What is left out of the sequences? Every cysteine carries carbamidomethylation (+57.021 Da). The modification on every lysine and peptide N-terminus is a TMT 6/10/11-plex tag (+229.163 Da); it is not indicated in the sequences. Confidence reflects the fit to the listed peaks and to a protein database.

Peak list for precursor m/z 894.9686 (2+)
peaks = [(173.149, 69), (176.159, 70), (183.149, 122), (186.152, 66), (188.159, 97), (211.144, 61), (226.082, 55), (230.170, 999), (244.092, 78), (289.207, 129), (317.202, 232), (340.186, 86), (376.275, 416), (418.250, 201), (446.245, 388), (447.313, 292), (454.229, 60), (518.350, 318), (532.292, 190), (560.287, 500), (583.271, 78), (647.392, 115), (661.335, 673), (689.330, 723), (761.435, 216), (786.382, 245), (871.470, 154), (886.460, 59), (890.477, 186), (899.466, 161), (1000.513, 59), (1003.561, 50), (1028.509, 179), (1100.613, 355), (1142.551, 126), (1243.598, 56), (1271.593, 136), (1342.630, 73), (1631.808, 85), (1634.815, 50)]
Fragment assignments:
376.275,y1 +K
447.313,y2 +A
518.350,y3 +A
647.392,y4 +E
761.435,y5 +N
890.477,y6 +E
1003.561,y7 +I
1100.613,y8 +P
317.202,b1 +S
446.245,b2 +E
560.287,b3 +N
689.330,b4 +E
786.382,b5 +P
899.466,b6 +I
1028.509,b7 +E
1142.551,b8 +N
1271.593,b9 +E
1342.630,b10 +A
289.207,a1
418.250,a2
532.292,a3
661.335,a4
871.470,a6
1000.513,a7
1243.598,a9
886.460,parent-NH3^2
183.149,PI-CO internal
211.144,PI internal
226.082,EN-H2O internal
244.092,EN internal
340.186,EPI internal
454.229,NEPI internal
583.271,PIENE internal
230.170,whole tag
Matches:
- SENEPIENEAAK	confident, 99%
Theoretical neutral mass: 1787.9307 Da; Intensity explained: 95%; Cleavages seen: 11 of 11; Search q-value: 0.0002; Source protein: Succinate--CoA ligase [GDP-forming] subunit beta, mitochondrial (SUCLG2, Q96I99); Location: 280-291; Residues the ladder does not order: none

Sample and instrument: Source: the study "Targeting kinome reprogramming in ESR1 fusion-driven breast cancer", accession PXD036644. The study's record names Homo sapiens and Mus musculus. Conditions of this sample: material: patient-derived xenograft tumor; clinical group: ER-positive breast cancer; fraction: 04. Protease used: trypsin. Spectra were recorded on LTQ Orbitrap using HCD fragmentation.